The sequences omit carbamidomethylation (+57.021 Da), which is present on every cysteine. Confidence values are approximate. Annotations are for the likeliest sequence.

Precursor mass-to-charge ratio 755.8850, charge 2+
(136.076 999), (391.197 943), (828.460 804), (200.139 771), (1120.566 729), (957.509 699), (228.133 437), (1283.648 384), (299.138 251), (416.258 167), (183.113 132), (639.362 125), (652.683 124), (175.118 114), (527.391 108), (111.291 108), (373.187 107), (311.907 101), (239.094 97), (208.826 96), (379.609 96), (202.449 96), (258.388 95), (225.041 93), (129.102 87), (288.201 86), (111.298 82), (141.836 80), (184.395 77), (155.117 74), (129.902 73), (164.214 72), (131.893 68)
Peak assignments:
y1 175.118
y2 288.201
y3 416.258
y7 828.460
y8 957.509
y9 1120.566
y10 1283.648
b2 228.133
b3 391.197
b3-H2O 373.187
a2 200.139
Y immonium 136.076
Likeliest peptide: NLYYEGQNLQLR
Conf.: almost certain, 99%
Modifications: none; Precursor error: -1.4 ppm; Explained intensity: 74%; Species: Homo sapiens; Precursor neutral mass: 1509.755 Da; Stretches of unproven order: N1-L2, G6-L9

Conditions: Sample: Homo sapiens. Fragmentation by HCD.